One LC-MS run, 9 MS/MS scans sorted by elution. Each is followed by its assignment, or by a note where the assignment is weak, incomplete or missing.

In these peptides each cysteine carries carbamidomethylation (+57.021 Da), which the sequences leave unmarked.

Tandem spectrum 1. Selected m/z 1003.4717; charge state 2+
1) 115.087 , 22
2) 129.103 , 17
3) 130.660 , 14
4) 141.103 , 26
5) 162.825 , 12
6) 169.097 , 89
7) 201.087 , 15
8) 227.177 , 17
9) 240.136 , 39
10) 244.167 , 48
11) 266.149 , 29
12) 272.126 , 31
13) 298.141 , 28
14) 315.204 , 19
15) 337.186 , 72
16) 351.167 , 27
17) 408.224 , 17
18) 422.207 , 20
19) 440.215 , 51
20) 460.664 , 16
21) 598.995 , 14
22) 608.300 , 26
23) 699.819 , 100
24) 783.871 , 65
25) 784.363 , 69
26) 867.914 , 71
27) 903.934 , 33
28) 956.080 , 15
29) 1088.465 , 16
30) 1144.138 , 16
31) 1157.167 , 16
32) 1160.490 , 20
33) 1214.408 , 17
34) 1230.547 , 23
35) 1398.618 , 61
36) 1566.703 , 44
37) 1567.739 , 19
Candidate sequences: {"EAAPAPAPAAADDDEEVAAPK": 0.90}
PTMs: none; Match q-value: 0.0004
Peak labels: 129.103 y1-H2O; 141.103 internal AP-CO; 169.097 internal AP; 201.087 b2; 240.136 internal AAP; 244.167 y2; 266.149 internal PAP; 272.126 b3; 315.204 y3; 337.186 internal APAP; 351.167 b4-H2O; 408.224 internal PAPAA; 422.207 b5-H2O; 440.215 b5; 608.300 b7; 699.819 y14 2+; 783.871 y16 2+; 867.914 y18 2+; 1088.465 y10; 1230.547 y12; 1398.618 y14; 1566.703 y16

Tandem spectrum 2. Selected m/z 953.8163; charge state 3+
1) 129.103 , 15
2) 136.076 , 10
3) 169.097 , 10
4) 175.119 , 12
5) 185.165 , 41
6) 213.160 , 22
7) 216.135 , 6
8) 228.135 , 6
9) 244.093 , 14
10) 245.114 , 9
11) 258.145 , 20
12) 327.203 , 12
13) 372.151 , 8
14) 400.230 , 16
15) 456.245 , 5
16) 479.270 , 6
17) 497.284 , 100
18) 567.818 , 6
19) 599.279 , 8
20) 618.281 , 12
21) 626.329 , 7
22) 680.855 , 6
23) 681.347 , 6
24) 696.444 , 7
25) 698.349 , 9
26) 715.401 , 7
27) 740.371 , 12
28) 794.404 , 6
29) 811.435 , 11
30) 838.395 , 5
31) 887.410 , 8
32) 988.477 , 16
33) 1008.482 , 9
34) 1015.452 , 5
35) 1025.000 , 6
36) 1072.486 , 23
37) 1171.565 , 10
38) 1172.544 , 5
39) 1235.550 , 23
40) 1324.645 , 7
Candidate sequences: {"VINEQNISESKVALVYGQM[+15.9949]NEPPGAR": 0.99}
PTMs: oxidation on M19; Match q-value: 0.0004; Protein: ATP synthase subunit beta, chloroplastic (atpB, P06284)
Peak labels: 136.076 imm(Y); 175.119 y1; 185.165 a2; 213.160 b2; 216.135 internal SK; 228.135 internal IN; 244.093 internal NE; 327.203 b3; 372.151 internal NEQ; 400.230 y4; 456.245 b4; 497.284 y5; 618.281 y11 2+; 626.329 y6; 698.349 b6; 740.371 y7; 794.404 b7-NH3; 811.435 b7; 887.410 y8; 1008.482 y10-CH4SO; 1015.452 y9; 1025.000 y19 2+; 1072.486 y10; 1235.550 y11

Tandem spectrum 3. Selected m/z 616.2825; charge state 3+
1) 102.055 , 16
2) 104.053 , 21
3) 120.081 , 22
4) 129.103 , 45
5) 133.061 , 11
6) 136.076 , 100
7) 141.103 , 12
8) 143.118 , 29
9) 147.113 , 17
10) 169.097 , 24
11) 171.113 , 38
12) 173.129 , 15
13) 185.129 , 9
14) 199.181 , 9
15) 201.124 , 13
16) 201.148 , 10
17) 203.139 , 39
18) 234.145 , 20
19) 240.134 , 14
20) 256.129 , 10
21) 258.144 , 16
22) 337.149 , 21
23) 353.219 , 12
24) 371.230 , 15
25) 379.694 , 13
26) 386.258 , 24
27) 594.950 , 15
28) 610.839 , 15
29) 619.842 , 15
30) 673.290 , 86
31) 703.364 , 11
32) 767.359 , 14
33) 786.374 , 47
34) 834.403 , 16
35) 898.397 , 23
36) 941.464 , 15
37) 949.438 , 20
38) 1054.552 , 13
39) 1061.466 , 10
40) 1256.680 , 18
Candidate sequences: {"TREGNDLYMEM[+15.9949]KESK": 0.90}
PTMs: oxidation on M11; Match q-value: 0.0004; Protein: ATP synthase subunit beta, chloroplastic (atpB, P06284)
Peak labels: 102.055 imm(E); 104.053 imm(M); 129.103 y1-H2O; 136.076 imm(Y); 147.113 y1; 234.145 y2; 240.134 internal KE-H2O; 258.144 internal KE; 337.149 b6 2+; 594.950 prec-CH4SO 3+; 673.290 b6; 703.364 y6-CH4SO; 767.359 y6; 786.374 b7; 834.403 y7-CH4SO; 898.397 y7; 949.438 b8; 1061.466 y8

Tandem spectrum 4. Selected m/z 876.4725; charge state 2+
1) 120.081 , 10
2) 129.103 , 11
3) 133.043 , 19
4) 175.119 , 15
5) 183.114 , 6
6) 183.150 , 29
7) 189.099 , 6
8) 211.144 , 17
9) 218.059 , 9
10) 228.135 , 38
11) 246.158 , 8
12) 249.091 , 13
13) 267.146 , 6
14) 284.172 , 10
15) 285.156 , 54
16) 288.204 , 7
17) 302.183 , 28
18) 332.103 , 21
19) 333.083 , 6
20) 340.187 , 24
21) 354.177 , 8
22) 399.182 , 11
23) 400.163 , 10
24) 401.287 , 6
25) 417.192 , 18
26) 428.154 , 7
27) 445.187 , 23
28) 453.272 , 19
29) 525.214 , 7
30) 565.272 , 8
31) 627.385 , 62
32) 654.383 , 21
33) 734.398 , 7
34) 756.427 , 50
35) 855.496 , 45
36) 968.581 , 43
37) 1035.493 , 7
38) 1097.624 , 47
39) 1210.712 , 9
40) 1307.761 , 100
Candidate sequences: {"INGCPIELVEPEILR": 0.99}
PTMs: only the fixed ones; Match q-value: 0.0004
Peak labels: 133.043 imm(C(cam)); 175.119 y1; 183.150 internal PI-CO; 211.144 internal PI; 218.059 internal GC; 228.135 b2; 267.146 b3-H2O; 285.156 b3; 288.204 y2; 332.103 internal NGC; 340.187 internal PIE; 401.287 y3; 417.192 a4; 445.187 b4; 453.272 internal PIEL; 525.214 b5-NH3; 627.385 y5; 654.383 y11 2+; 734.398 y12 2+; 756.427 y6; 855.496 y7; 968.581 y8; 1097.624 y9; 1210.712 y10; 1307.761 y11

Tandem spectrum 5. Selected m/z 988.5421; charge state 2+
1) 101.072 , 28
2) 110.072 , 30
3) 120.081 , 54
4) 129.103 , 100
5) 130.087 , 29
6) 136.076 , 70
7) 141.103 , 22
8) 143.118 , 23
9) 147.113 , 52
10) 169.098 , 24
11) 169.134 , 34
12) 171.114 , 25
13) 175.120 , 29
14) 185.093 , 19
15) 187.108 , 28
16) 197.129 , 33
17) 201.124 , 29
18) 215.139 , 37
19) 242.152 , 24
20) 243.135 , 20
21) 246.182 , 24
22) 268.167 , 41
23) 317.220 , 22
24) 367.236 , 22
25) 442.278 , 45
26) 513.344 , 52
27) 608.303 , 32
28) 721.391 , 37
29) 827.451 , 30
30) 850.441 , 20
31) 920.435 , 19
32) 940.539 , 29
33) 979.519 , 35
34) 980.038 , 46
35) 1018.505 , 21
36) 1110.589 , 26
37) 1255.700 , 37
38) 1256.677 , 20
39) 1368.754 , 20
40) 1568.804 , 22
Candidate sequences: {"ELLDHLESVLANEPVAVK": 0.99}
PTMs: none; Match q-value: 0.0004
Peak labels: 110.072 imm(H); 129.103 y1-H2O; 130.087 y1-NH3; 143.118 internal VA-CO; 147.113 y1; 169.098 internal SV-H2O; 169.134 internal PV-CO; 171.114 internal VA; 187.108 internal SV; 197.129 internal PV; 215.139 a2; 243.135 b2; 246.182 y2; 268.167 internal PVA; 317.220 y3; 367.236 internal PVAV; 513.344 y5; 608.303 b5; 721.391 b6; 827.451 y8; 850.441 b7; 940.539 y9; 979.519 prec-H2O 2+; 980.038 prec-NH3 2+; 1018.505 b9-H2O; 1255.700 y12; 1368.754 y13

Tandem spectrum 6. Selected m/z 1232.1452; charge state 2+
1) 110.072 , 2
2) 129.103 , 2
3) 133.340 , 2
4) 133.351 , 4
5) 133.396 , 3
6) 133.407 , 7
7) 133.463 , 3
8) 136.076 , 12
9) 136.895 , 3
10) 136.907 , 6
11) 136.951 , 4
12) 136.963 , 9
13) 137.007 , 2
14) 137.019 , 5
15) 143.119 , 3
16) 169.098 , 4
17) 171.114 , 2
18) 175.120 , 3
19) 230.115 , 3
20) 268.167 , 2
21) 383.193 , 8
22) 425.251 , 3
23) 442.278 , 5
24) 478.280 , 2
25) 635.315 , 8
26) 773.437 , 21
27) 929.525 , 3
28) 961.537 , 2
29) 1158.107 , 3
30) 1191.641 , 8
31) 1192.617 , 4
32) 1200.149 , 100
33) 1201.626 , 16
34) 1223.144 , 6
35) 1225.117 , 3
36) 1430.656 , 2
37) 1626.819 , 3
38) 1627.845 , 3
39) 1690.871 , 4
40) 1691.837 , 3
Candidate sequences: {"RSVYEPM[+15.9949]QTGLIAIDSMIPIGR": 0.60}
Peak labels: 136.076 imm(Y); 175.120 y1; 268.167 internal PIG; 425.251 y4-NH3; 442.278 y4; 635.315 b5; 773.437 y7; 1200.149 prec-CH4SO 2+; 1223.144 prec-H2O 2+; 1690.871 b15

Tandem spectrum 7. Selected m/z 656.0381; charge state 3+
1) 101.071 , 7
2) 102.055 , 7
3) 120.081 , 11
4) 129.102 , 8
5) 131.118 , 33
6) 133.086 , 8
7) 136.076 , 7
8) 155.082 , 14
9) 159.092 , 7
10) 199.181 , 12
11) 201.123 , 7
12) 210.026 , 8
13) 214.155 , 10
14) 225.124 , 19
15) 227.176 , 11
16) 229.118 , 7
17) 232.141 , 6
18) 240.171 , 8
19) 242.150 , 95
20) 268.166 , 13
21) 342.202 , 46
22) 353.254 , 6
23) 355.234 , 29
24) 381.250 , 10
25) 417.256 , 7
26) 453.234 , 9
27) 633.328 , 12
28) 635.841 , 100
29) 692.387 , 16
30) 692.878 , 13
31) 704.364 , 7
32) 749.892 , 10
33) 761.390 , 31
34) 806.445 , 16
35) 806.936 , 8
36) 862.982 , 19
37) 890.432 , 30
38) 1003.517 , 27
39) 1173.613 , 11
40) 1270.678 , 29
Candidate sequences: {"IQLLDLPGIIEGASEGKGR": 0.99}
PTMs: none; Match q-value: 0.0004
Peak labels: 101.071 imm(Q); 102.055 imm(E); 155.082 internal PG; 199.181 internal LL-CO; 201.123 internal LD-CO; 214.155 a2; 225.124 b2-NH3; 227.176 internal LL; 229.118 internal LD; 232.141 y2; 242.150 b2; 268.166 internal LPG; 342.202 internal LLD; 355.234 b3; 381.250 internal LPGI; 417.256 y4; 633.328 y6; 635.841 y13 2+; 692.387 y14 2+; 704.364 y7; 749.892 y15 2+; 761.390 y8; 806.445 y16 2+; 862.982 y17 2+; 890.432 y9; 1003.517 y10; 1173.613 y12; 1270.678 y13

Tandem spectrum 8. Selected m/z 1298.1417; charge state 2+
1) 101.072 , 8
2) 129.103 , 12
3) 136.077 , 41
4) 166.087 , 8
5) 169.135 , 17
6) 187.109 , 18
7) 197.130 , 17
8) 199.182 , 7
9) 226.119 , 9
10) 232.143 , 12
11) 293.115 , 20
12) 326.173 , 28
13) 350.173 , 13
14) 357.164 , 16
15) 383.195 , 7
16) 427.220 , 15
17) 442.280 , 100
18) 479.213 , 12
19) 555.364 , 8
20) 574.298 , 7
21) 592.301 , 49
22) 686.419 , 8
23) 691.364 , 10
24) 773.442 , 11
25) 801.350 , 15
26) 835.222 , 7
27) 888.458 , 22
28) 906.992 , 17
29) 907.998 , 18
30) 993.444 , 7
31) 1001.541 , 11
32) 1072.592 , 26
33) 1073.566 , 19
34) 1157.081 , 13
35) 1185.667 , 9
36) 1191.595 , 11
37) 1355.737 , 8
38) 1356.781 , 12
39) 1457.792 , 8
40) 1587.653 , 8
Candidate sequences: {"VPLDLSTPDAFDNNYYTNLPIGR": 0.50}
Peak labels: 136.077 imm(Y); 169.135 a2; 197.130 b2; 232.143 y2; 326.173 internal PLD; 442.280 y4; 555.364 y5

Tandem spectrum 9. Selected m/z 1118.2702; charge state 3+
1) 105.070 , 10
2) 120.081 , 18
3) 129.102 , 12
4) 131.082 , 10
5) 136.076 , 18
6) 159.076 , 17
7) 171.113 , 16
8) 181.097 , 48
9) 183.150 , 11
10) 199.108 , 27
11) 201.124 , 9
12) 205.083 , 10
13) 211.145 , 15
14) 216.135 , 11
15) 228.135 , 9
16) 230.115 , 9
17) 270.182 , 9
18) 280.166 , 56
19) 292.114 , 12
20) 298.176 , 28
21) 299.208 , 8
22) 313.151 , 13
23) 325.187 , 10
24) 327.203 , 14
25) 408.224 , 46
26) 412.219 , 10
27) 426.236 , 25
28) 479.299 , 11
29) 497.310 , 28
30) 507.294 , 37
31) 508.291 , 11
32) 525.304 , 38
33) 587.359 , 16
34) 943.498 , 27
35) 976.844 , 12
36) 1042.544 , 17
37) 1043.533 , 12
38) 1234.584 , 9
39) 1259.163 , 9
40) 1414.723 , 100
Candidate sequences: {"AGVPTVPGSAGLIETTEEAVRVANEIGFPVMIK": 0.60}
Peak labels: 120.081 imm(F); 129.102 y1-H2O; 228.135 b3; 280.166 internal VPT-H2O; 298.176 internal VPT; 313.151 internal PGSA; 325.187 b4; 408.224 b5-H2O; 426.236 b5; 497.310 a6; 507.294 b6-H2O; 508.291 y9-H2O 2+; 525.304 b6; 587.359 y5

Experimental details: Sample source (organism): Marchantia polymorpha. The protein sample was treated with trypsin for digestion. Mass spectrometer: Q Exactive. Fragmentation method: HCD.